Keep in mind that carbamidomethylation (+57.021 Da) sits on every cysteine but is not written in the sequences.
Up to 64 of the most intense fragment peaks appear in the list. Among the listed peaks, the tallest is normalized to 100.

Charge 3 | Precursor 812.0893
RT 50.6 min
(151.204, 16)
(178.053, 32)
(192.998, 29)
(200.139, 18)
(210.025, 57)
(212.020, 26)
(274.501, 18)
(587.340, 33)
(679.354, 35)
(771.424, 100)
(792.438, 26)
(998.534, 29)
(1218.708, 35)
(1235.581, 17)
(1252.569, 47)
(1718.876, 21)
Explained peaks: y5 (587.340) | y7 (771.424) | y9 (998.534) | b6 (679.354) | b7 (792.438) | b11 (1252.569)
What it could be:
1. THLNNVLSDEEIANLPSPITEK [0.90]
Theoretical neutral mass: 2433.2387 Da
Precursor error: +3.0 ppm
Cleavages seen: 6 of 21
Precursor neutral mass: 2433.246 Da
Order taken from the database: T1-V6, S8-E11, I12-A13, N14-L15, P16-S17, P18-K22

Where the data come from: Proteins were digested with trypsin. Precursors were fragmented using HCD; instrument: Q Exactive.